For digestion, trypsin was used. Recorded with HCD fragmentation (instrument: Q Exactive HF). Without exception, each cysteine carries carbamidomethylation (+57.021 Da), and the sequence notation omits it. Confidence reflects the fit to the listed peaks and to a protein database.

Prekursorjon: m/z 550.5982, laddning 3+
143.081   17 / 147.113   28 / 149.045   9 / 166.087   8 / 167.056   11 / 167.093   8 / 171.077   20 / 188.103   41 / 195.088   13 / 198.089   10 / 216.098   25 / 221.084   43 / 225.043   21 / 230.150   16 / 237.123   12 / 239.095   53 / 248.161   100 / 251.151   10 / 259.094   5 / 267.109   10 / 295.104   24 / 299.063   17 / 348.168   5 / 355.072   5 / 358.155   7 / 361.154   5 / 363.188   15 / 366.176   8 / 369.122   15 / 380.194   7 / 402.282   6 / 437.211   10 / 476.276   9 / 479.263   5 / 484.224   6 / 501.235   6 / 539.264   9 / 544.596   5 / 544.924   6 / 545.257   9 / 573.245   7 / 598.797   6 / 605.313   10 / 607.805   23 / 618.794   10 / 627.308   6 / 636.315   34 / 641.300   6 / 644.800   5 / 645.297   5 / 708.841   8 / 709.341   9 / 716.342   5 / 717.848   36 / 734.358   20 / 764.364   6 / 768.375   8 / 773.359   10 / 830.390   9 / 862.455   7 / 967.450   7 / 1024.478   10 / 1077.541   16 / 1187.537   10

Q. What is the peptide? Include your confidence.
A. NTYGHGSAKEEIDTK, probability 0.99

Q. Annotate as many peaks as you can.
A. 147.11: y1, 167.09: int(GH-CO), 188.10: a2, 195.09: int(GH), 198.09: b2-H2O, 216.10: b2, 230.15: y2-H2O, 248.16: y2, 259.09: int(EE), 361.15: b3-H2O, 363.19: y3, 476.28: y4, 544.60: p-H2O+++, 544.92: p-NH3+++, 545.26: p-NH3+++ iso1, 573.25: b5, 598.80: y11-H2O++, 605.31: y5, 607.81: y11++, 627.31: y12-H2O++, 636.32: y12++, 708.84: y13-H2O++, 709.34: y13-NH3++, 716.34: y6-H2O, 717.85: y13++, 734.36: y6, 768.38: y14++, 862.46: y7, 1077.54: y10

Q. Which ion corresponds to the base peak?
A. That peak, m/z 248.161, is y2: the last 2 residues (TK), charge 1+.